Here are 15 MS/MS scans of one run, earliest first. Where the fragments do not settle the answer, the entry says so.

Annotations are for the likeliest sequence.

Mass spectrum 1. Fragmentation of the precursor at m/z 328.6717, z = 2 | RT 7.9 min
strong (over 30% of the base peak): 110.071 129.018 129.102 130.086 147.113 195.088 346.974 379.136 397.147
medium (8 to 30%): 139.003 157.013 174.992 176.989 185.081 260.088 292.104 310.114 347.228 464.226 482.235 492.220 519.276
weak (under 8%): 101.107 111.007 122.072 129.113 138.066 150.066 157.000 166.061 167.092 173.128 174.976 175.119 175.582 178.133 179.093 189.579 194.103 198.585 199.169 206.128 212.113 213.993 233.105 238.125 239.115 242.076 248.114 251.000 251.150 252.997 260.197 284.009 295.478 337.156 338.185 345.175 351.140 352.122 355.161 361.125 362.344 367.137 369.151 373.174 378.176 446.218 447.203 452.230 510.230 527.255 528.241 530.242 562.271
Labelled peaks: nothing assigned
Potential peptides: unknown

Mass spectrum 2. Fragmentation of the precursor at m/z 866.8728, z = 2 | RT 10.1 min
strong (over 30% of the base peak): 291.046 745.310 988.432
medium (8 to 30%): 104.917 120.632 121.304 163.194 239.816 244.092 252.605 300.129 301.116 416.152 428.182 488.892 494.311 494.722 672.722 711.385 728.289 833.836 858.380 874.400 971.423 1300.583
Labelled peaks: y7 = 745.310, b9 = 874.400, b10 = 988.432, b10^2 = 494.722, b13 = 1300.583, y3-18 = 300.129, y3-17 = 301.116, y7-17 = 728.289, b10-17 = 971.423, int(QD) = 244.092
Potential peptides:
1. GGQAHHGTQNPSQDQGN (uncertain)

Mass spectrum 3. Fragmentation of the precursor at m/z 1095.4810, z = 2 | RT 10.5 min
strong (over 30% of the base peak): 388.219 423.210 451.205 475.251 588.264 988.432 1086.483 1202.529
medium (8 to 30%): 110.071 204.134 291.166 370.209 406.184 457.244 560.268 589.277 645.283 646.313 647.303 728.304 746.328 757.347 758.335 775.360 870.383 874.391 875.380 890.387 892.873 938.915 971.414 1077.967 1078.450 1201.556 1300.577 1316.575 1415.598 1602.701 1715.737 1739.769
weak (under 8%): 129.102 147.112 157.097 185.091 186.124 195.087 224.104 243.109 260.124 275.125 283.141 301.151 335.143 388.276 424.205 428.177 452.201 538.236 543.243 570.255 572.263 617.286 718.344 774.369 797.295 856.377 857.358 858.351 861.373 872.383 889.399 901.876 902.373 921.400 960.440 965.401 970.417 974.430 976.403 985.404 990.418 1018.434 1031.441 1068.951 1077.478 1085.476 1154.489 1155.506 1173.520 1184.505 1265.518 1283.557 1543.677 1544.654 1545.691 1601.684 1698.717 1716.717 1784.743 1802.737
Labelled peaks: y1 = 147.112, y2 = 204.134, y3 = 291.166, y4 = 388.219, y5 = 475.251, y7 = 647.303, y8 = 775.360, y9 = 890.387, y10 = 1018.434, y12 = 1202.529, y13 = 1316.575, y15 = 1545.691, y16 = 1602.701, y17 = 1739.769, y17^2 = 870.383, y18^2 = 938.915, y19^2 = 974.430, b3 = 243.109, b5 = 451.205, b6 = 588.264, b7 = 645.283, b8 = 746.328, b9 = 874.391, b10 = 988.432, b11 = 1085.476, b11^2 = 543.243, b13 = 1300.577, b14 = 1415.598, b15 = 1543.677, b17 = 1715.737, b17^2 = 858.351, b18 = 1802.737, b18^2 = 901.876, y1-18 = 129.102, y2-18 = 186.124, y4-18 = 370.209, y5-18 = 457.244, y6-18 = 572.263, y8-18 = 757.347, y8-17 = 758.335, y9-18 = 872.383, y12-18 = 1184.505, y17-18^2 = 861.373, b6-18 = 570.255, b9-18 = 856.377, b9-17 = 857.358, b10-18 = 970.417, b10-17 = 971.414, b12-18 = 1154.489, b12-17 = 1155.506, b13-17 = 1283.557, b18-18 = 1784.743, b18-18^2 = 892.873, b20-17^2 = 985.404, a5 = 423.210, a6 = 560.268, a7 = 617.286, a10 = 960.440, parent-18^2 = 1086.483, int(PS-28) = 157.097, int(PS) = 185.091, int(HG) = 195.087, int(HH) = 275.125, int(PSQD) = 428.177, Imm-H = 110.071, b18^2 13C = 902.373
Potential peptides:
1. GGQAHHGTQNPSQDQGN[+0.9840]SPSGK (favoured)
2. GGQAHHGTQNPSQDQ[+0.9840]GNSPSGK (outside chance)
The fragments leave the site open.
From protein: Semenogelin-2 (SEMG2, Q02383)

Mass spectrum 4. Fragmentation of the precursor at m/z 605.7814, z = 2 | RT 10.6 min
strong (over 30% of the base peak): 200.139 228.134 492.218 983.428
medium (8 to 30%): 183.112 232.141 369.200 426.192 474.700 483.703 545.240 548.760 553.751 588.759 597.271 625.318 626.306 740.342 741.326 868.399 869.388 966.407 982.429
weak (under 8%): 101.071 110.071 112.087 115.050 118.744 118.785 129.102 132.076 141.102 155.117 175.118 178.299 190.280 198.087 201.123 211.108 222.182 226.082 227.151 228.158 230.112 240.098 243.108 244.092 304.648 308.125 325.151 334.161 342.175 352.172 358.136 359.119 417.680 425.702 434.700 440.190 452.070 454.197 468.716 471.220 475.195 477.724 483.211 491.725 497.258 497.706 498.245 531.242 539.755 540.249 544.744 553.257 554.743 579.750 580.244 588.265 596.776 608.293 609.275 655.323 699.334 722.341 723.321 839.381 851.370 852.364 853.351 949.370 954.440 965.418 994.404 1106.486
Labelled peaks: y1 = 175.118, y2 = 232.141, y3 = 369.200, y4 = 497.258, y5 = 625.318, y6 = 740.342, y7 = 869.388, y8 = 983.428, y8^2 = 492.218, y9^2 = 548.760, b2 = 228.134, b3 = 342.175, b4 = 471.220, y3-17 = 352.172, y5-17 = 608.293, y5-17^2 = 304.648, y6-17 = 723.321, y7-18 = 851.370, y7-17 = 852.364, y7-18^2 = 426.192, y8-18 = 965.418, y8-17 = 966.407, y8-18^2 = 483.211, y8-17^2 = 483.703, y9-18^2 = 539.755, y9-17^2 = 540.249, b2-17 = 211.108, b3-17 = 325.151, b4-17 = 454.197, a2 = 200.139, parent-18^2 = 596.776, parent-17^2 = 597.271, int(NQ[+0.9840]) = 244.092, int(NQ[+0.9840]D) = 359.119, Imm-Q = 101.071, Imm-H = 110.071, Imm-R-17 = 112.087
Potential peptides:
1. NLNQ[+0.9840]DQQHGR (probable)
Chemical formula: C47H75N19O19; Explained intensity: 65%; From protein: Semenogelin-1 (SEMG1, P04279)

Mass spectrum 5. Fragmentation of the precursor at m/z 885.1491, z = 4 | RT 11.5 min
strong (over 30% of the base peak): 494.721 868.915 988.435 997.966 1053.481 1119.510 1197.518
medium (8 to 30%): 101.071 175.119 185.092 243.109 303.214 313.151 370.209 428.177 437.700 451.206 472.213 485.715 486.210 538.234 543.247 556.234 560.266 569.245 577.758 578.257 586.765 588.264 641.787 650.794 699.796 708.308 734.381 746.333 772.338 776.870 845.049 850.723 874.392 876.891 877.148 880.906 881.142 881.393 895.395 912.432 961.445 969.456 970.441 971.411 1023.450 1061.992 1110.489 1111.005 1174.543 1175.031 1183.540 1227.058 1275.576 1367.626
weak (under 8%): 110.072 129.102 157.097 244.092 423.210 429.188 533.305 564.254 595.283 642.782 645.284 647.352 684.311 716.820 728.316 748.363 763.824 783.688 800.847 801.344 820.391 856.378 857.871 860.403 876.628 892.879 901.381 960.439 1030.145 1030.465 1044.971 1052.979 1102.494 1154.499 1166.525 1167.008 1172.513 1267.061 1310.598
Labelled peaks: y1 = 175.119, y2 = 303.214, y4 = 533.305, y5 = 647.352, y6 = 734.381, y8 = 1023.450, y9 = 1110.489, y10 = 1197.518, y11 = 1310.598, y12 = 1367.626, y12^2 = 684.311, y13^2 = 748.363, y14^2 = 776.870, y15^2 = 820.391, y16^2 = 868.915, y17^2 = 912.432, y18^2 = 969.456, y19^2 = 997.966, y20^2 = 1061.992, y21^2 = 1119.510, y22^2 = 1183.540, y23^2 = 1227.058, y24^2 = 1275.576, y24^3 = 850.723, b3 = 243.109, b5 = 451.206, b6 = 588.264, b7 = 645.284, b8 = 746.333, b9 = 874.392, b9^2 = 437.700, b10 = 988.435, b10^2 = 494.721, b11^2 = 543.247, b12 = 1172.513, b12^2 = 586.765, b13^2 = 650.794, b14^2 = 708.308, b15^2 = 772.338, b16^2 = 800.847, b17^2 = 857.871, b18^2 = 901.381, y16-17^2 = 860.403, y18-18^2 = 960.439, y20-18^2 = 1052.979, y20-17^2 = 1053.481, y21-17^2 = 1111.005, y22-18^2 = 1174.543, y22-17^2 = 1175.031, y24-17^2 = 1267.061, b8-18 = 728.316, b9-18 = 856.378, b9-17^2 = 429.188, b10-17 = 971.411, b10-18^2 = 485.715, b10-17^2 = 486.210, b12-18 = 1154.499, b12-18^2 = 577.758, b12-17^2 = 578.257, b13-18^2 = 641.787, b14-17^2 = 699.796, b15-17^2 = 763.824, b18-17^2 = 892.879, a5 = 423.210, a6 = 560.266, int(PS-28) = 157.097, int(PS) = 185.092, int(QD) = 244.092, int(PSQ) = 313.151, int(PSGK) = 370.209, int(PSQD) = 428.177, int(PSQDQ) = 556.234, Imm-Q = 101.071, Imm-H = 110.072, b16^2 13C = 801.344
Potential peptides:
1. GGQAHHGTQNPSQDQGNSPSGKGLSSQ[+0.9840]C[+57.0215]SNTEKR (uncertain)
2. GGQAHHGTQNPSQDQGNSPSGKGLSSQC[+57.0215]SN[+0.9840]TEKR (outside chance)
The fragments leave the site open.
From protein: Semenogelin-2 (SEMG2, Q02383)

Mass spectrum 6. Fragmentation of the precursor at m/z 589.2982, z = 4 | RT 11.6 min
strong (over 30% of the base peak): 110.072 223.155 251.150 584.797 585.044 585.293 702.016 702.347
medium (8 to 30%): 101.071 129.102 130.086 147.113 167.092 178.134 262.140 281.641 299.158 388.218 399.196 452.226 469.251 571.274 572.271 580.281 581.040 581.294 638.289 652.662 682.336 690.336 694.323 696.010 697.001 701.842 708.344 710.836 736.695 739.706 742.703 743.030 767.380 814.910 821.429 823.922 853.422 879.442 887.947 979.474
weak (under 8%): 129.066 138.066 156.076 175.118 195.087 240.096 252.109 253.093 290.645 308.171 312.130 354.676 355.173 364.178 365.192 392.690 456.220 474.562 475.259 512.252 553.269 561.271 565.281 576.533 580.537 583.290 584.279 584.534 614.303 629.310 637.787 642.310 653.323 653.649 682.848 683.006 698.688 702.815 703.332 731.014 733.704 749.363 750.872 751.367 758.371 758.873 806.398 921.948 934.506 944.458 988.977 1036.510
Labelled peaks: y1 = 147.113, y2 = 262.140, y3 = 456.220, y5^2 = 364.178, y6^2 = 392.690, y9^2 = 585.293, y10^2 = 642.310, y11^2 = 710.836, y12^2 = 767.380, y13^2 = 823.922, y14^2 = 887.947, y17^3 = 683.006, y18^3 = 702.016, y19^3 = 739.706, b2 = 251.150, b3 = 308.171, b4 = 365.192, b5 = 452.226, b6 = 580.281, b6^2 = 290.645, b7 = 708.344, b7^2 = 354.676, b8 = 821.429, b9 = 934.506, b19^3 = 736.695, y1-18 = 129.102, y1-17 = 130.086, y5-18^2 = 355.173, y11-18^2 = 701.842, y12-18^2 = 758.371, y12-17^2 = 758.873, y13-18^2 = 814.910, y14-17^2 = 879.442, b6-18^2 = 281.641, b7-18 = 690.336, a2 = 223.155, parent-18^4 = 584.797, parent-17^4 = 585.044, int(HN) = 252.109, Imm-Q = 101.071, Imm-H = 110.072, y18^3 13C = 702.347
Potential peptides:
1. HLGGSQQLLHNKQEGRDH[+57.0215]DK (uncertain)
2. HLGGSQQLLHNKQE[+57.0215]GRDHDK (outside chance)
3. HLGGSQQLLHNK[+57.0215]QEGRDHDK (outside chance)
4. HLGGSQQLLHNKQEGRD[+57.0215]HDK (outside chance)
The fragments leave the site open.

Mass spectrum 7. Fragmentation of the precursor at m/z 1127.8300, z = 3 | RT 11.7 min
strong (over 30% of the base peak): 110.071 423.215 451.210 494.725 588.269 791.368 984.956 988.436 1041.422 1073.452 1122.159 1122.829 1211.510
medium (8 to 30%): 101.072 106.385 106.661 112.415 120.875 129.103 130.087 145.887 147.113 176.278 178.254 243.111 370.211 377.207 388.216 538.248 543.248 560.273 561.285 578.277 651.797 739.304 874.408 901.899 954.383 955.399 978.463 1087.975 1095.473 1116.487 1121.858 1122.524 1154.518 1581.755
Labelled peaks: y1 = 147.113, y3 = 377.207, y6 = 739.304, y8 = 954.383, y9 = 1041.422, y10 = 1154.518, y11 = 1211.510, b3 = 243.111, b5 = 451.210, b6 = 588.269, b9 = 874.408, b10 = 988.436, b10^2 = 494.725, b11^2 = 543.248, y1-18 = 129.103, y1-17 = 130.087, a5 = 423.215, a6 = 560.273, parent-18^3 = 1121.858, parent-17^3 = 1122.159, int(PSGK) = 370.211, Imm-Q = 101.072, Imm-H = 110.071
Potential peptides:
1. GGQAHHGTQNPSQDQGNSPSGKGLSSQC[+57.0215]SN[+0.9840]TEK (favoured)
2. GGQAHHGTQNPSQDQGNSPSGKGLSSQ[+0.9840]C[+57.0215]SNTEK (outside chance)
The fragments leave the site open.
From protein: Semenogelin-2 (SEMG2, Q02383)

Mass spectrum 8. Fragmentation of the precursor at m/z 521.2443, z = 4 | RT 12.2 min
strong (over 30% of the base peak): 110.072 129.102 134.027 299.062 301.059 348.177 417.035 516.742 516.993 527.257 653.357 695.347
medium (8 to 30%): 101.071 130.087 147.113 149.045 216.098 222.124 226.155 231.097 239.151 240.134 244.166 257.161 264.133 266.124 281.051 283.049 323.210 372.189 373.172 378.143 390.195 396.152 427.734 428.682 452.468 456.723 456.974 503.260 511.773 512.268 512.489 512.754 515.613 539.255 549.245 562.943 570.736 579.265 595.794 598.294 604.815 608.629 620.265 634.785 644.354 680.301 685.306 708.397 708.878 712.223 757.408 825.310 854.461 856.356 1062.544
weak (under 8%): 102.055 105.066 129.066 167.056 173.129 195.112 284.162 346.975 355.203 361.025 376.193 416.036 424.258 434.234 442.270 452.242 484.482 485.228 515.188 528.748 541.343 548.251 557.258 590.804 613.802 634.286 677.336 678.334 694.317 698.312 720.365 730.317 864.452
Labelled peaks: nothing assigned
Potential peptides: no confident match

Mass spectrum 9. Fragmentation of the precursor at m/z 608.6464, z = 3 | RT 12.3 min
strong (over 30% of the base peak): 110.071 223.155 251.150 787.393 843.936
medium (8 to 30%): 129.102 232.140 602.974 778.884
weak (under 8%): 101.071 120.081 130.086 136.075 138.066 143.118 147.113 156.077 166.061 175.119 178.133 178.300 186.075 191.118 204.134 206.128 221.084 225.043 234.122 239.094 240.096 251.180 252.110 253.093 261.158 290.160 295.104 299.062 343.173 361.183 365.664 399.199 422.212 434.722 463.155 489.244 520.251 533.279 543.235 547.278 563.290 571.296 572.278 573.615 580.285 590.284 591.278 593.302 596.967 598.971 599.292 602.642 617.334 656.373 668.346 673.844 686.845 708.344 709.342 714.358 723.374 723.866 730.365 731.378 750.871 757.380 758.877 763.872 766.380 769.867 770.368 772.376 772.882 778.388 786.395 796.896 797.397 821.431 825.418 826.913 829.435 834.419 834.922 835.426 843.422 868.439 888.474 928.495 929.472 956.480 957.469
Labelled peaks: nothing assigned
Potential peptides: unidentified

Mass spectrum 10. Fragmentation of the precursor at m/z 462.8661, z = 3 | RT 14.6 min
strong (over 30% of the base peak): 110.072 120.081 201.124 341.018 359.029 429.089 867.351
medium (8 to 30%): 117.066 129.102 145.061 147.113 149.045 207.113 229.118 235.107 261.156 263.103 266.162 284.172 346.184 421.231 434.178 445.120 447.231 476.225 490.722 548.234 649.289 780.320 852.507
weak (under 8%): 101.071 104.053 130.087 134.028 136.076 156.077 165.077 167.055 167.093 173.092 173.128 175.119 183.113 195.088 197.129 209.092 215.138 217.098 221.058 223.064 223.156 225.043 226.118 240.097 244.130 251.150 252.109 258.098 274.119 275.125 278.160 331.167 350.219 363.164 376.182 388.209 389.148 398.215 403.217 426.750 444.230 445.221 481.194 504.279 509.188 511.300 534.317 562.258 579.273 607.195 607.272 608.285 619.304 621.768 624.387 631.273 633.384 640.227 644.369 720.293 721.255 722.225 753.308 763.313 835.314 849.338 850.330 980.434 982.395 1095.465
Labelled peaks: nothing assigned
Potential peptides: no peptide assigned

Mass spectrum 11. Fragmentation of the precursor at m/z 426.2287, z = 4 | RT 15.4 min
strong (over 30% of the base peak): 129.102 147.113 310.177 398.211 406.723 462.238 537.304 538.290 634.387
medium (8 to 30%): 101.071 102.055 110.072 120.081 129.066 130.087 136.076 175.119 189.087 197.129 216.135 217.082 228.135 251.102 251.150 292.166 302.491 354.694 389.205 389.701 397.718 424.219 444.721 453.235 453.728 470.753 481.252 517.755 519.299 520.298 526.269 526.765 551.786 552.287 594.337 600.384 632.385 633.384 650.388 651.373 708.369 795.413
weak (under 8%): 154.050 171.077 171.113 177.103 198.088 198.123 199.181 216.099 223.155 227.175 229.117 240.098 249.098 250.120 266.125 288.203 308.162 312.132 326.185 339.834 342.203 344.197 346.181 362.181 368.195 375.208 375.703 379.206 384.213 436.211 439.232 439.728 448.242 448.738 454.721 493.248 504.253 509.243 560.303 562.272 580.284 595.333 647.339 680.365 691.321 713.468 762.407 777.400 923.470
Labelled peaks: y1 = 147.113, y2 = 310.177, y3 = 424.219, y4 = 537.304, y5 = 650.388, b2 = 216.135, b3 = 344.197, b4 = 481.252, b5 = 594.337, b6^2 = 326.185, b7^2 = 354.694, b8 = 795.413, b8^2 = 398.211, b9 = 923.470, b9^2 = 462.238, b10^2 = 526.765, b11^3 = 389.205, y1-18 = 129.102, y1-17 = 130.087, y2-18 = 292.166, y6-17 = 762.407, b2-18 = 198.123, b7-17^2 = 346.181, b8-18 = 777.400, b9-18^2 = 453.235, b9-17^2 = 453.728, b10-18^2 = 517.755, int(LG) = 171.113, int(SQ-18) = 198.088, int(LL-28) = 199.181, int(SQ) = 216.099, int(HL-28) = 223.155, int(LL) = 227.175, int(LN) = 228.135, int(HL) = 251.150, int(QH) = 266.125, Imm-Q = 101.071, Imm-H = 110.072, Imm-Y = 136.076
Potential peptides:
1. SKQHLGGSQQ[+0.9840]LLNYK (probable)
2. SKQHLGGSQQLLN[+0.9840]YK (outside chance)
The fragments leave the site open.
Chemical formula: C74H120N22O24; Explained intensity: 53%; From protein: Semenogelin-2 (SEMG2, Q02383)

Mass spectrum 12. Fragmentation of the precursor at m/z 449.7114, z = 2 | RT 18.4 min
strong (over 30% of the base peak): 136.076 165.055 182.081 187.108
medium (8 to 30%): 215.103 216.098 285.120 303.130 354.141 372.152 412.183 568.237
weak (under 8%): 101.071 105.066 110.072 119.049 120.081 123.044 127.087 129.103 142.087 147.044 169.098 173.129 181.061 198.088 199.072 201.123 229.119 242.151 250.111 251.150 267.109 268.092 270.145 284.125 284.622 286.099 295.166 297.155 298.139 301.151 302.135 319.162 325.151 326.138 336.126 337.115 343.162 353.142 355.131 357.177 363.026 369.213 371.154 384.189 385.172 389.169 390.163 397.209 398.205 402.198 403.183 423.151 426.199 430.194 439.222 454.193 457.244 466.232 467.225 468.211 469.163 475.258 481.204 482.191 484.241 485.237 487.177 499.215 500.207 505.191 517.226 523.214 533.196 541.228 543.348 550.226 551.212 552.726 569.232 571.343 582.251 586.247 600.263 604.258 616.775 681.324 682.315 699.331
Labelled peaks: y1 = 182.081, y2 = 295.166, b2 = 215.103, b3 = 302.135, b4 = 430.194, b5 = 517.226, b6 = 604.258, b3-18 = 284.125, b4-18 = 412.183, b5-18 = 499.215, b6-18 = 586.247, b7-18 = 699.331, a2 = 187.108, a4 = 402.198, int(SI-28) = 173.129, int(SQ-18) = 198.088, int(SI) = 201.123, int(SQ) = 216.098, int(SQS-18) = 285.120, int(SQS) = 303.130, int(SQSS) = 390.163, Imm-Q = 101.071, Imm-Y = 136.076
Potential peptides:
1. DVSQSSIY (secure)
Chemical formula: C38H59N9O16; Explained intensity: 57%; From protein: Semenogelin-1 (SEMG1, P04279); Termini: one end was not made by the enzyme

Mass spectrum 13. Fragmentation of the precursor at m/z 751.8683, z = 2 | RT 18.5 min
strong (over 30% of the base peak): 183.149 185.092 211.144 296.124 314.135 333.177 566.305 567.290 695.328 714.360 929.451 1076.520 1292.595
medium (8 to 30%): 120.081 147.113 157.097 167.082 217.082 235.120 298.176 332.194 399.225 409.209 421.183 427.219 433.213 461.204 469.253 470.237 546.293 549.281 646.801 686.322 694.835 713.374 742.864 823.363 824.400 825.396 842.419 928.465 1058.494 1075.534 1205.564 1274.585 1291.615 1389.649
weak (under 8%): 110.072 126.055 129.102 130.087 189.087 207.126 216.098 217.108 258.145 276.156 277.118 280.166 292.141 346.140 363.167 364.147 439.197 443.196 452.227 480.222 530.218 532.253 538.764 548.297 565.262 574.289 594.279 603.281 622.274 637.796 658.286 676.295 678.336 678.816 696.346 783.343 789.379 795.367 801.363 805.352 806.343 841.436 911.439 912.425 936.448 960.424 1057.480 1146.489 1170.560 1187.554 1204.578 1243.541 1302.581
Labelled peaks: y1 = 147.113, y2 = 276.156, y3 = 333.177, y4 = 470.237, y5 = 567.290, y6 = 714.360, y7 = 842.419, y8 = 929.451, y9 = 1076.520, y9^2 = 538.764, y10 = 1205.564, y10^2 = 603.281, y11 = 1292.595, y11^2 = 646.801, y12 = 1389.649, y12^2 = 695.328, b2 = 211.144, b3 = 298.176, b4 = 427.219, b5 = 574.289, b7 = 789.379, b8 = 936.448, b10 = 1170.560, b12^2 = 678.816, y1-18 = 129.102, y1-17 = 130.087, y2-18 = 258.145, y4-18 = 452.227, y7-17 = 825.396, y8-18 = 911.439, y8-17 = 912.425, y10-18 = 1187.554, y10-18^2 = 594.279, y11-18 = 1274.585, y11-18^2 = 637.796, y12-18^2 = 686.322, b3-18 = 280.166, b4-18 = 409.209, a2 = 183.149, a4 = 399.225, a5 = 546.293, parent-18^2 = 742.864, int(PS-28) = 157.097, int(PS-18) = 167.082, int(PS) = 185.092, int(SE-28) = 189.087, int(PH-28) = 207.126, int(SQ) = 216.098, int(SE) = 217.082, int(PH) = 235.120, int(EF) = 277.118, int(PHG) = 292.141, int(PSE-18) = 296.124, int(PSE) = 314.135, int(FSQ) = 363.167, int(PHGQ[+0.9840]) = 421.183, int(PSEF) = 461.204, int(PSEFSQ) = 676.295, Imm-H = 110.072, Imm-F = 120.081
Potential peptides:
1. LPSEFSQFPHGQ[+0.9840]K (secure)
Chemical formula: C69H99N17O21; Explained intensity: 76%; From protein: Semenogelin-1 (SEMG1, P04279)

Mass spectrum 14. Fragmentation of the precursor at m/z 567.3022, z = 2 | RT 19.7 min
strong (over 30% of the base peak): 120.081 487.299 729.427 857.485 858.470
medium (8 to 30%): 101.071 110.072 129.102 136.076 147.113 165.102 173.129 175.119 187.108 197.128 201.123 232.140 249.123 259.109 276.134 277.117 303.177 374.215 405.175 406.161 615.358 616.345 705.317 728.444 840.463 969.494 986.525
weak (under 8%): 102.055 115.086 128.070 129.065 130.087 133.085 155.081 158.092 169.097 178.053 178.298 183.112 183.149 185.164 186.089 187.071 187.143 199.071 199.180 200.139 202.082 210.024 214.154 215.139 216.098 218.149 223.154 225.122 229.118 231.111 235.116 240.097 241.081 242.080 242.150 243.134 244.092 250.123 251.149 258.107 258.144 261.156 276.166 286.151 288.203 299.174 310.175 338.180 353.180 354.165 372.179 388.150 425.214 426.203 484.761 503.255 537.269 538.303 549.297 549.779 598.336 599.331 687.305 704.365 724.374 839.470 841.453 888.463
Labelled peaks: y1 = 175.119, y2 = 232.140, y3 = 303.177, y4 = 374.215, y5 = 487.299, y6 = 616.345, y7 = 729.427, y8 = 858.470, y9 = 986.525, b2 = 276.134, b3 = 405.175, y1-17 = 158.092, y3-17 = 286.151, y8-18 = 840.463, y8-17 = 841.453, y9-17 = 969.494, y9-18^2 = 484.761, b2-17 = 259.109, b3-17 = 388.150, int(AG) = 129.065, int(EL-28) = 215.139, int(EL-18) = 225.122, int(QE-18) = 240.097, int(EL) = 243.134, int(QE) = 258.107, int(ELQ[+0.9840]-18) = 354.165, int(ELQ[+0.9840]) = 372.179, Imm-Q = 101.071, Imm-E = 102.055, Imm-F = 120.081
Potential peptides:
1. FQELQ[+0.9840]LAAGR (favoured)
2. FQ[+0.9840]ELQLAAGR (outside chance)
The fragments leave the site open.

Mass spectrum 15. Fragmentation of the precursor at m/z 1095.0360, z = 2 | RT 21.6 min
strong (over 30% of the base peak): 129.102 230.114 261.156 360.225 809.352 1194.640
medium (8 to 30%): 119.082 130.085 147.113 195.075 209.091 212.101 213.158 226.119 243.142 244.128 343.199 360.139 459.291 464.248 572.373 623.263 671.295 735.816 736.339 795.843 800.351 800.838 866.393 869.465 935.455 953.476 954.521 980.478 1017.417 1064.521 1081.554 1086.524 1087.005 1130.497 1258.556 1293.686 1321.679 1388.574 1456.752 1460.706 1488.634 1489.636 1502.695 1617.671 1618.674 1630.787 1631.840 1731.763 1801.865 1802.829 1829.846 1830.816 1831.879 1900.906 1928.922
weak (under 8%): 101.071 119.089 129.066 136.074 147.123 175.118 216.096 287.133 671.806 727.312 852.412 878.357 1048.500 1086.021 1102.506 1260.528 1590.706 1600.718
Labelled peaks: y1 = 147.113, y2 = 261.156, y3 = 360.225, y4 = 459.291, y5 = 572.373, y8 = 953.476, y9 = 1081.554, y10 = 1194.640, y11 = 1293.686, y12 = 1456.752, y18^2 = 980.478, b2 = 230.114, b3 = 287.133, b14 = 1488.634, b15 = 1617.671, b17 = 1829.846, b18 = 1928.922, y1-18 = 129.102, y1-17 = 130.085, y2-18 = 243.142, y2-17 = 244.128, y3-17 = 343.199, y9-17 = 1064.521, b2-18 = 212.101, b9-18 = 878.357, parent-18^2 = 1086.021, parent-17^2 = 1086.524, int(VL) = 213.158, int(SQ) = 216.096, Imm-Q = 101.071, Imm-Y = 136.074, b14 13C = 1489.636, b15 13C = 1618.674
Potential peptides:
1. TQGGSQSSYVLQTEELVVNK with a sodium ion in place of a proton (+21.982 Da) (unlocalised) (probable)
From protein: Semenogelin-2 (SEMG2, Q02383)

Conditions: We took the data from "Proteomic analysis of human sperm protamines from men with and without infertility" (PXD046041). Species sampled: Homo sapiens. Digestion enzyme: trypsin. Source instrument: Orbitrap Fusion Lumos.